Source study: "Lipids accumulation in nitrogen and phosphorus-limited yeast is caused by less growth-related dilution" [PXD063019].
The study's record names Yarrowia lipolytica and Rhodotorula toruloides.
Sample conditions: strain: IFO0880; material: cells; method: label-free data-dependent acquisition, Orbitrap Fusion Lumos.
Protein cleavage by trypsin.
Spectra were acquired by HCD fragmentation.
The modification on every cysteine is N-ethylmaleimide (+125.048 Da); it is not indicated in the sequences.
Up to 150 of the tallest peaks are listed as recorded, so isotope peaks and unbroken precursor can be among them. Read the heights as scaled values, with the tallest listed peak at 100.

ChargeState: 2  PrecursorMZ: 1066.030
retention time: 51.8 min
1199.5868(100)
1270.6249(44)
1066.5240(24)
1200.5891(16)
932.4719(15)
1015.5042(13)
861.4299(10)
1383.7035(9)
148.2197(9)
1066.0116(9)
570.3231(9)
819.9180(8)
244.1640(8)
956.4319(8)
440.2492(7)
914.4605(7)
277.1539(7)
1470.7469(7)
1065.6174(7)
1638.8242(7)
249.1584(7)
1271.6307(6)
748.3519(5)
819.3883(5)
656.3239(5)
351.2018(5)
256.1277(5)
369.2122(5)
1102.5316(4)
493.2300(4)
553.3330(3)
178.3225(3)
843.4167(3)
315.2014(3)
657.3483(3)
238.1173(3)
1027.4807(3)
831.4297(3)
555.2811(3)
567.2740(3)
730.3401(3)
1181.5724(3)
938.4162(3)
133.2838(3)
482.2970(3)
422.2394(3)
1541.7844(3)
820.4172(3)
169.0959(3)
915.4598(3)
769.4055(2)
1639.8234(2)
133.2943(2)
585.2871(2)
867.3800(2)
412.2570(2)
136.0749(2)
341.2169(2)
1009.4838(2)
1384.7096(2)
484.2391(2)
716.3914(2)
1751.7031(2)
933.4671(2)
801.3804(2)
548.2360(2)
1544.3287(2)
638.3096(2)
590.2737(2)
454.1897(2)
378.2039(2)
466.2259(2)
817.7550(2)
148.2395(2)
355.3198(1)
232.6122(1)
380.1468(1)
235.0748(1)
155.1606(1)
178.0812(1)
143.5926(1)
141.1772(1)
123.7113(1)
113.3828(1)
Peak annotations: 136.0749 imm(Y), 169.0959 internal-PA, 238.1173 internal-PAS-H2O, 244.1640 y2, 249.1584 a2, 256.1277 internal-PAS, 277.1539 b2, 315.2014 y3, 369.2122 y4-NH3, 378.2039 b3, 380.1468 internal-YTD, 440.2492 internal-PASLA, 493.2300 b4, 570.3231 y6, 590.2737 b5, 657.3483 y7, 730.3401 b7-H2O, 748.3519 b7, 819.9180 y18 2+, 820.4172 y18 2+ isotope, 831.4297 y9, 843.4167 b8-H2O, 861.4299 b8, 914.4605 b9-H2O, 915.4598 b9-H2O isotope, 932.4719 b9, 933.4671 b9 isotope, 1009.4838 y21 2+, 1015.5042 y11, 1102.5316 y12, 1181.5724 y13-H2O, 1199.5868 y13, 1200.5891 y13 isotope, 1270.6249 y14, 1271.6307 y14 isotope, 1383.7035 y15, 1384.7096 y15 isotope, 1470.7469 y16, 1541.7844 y17, 1638.8242 y18, 1639.8234 y18 isotope
Rank 1: IYTDPASLAPSPSSSSPSAAPK
ID confidence: confident
Modified residues: none
Molecular formula: C93H147N23O34
Explained intensity: 71%
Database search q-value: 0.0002
Neutral mass: 2130.045 Da
Order taken from the database: P12-S13, P17-A19, P21-K22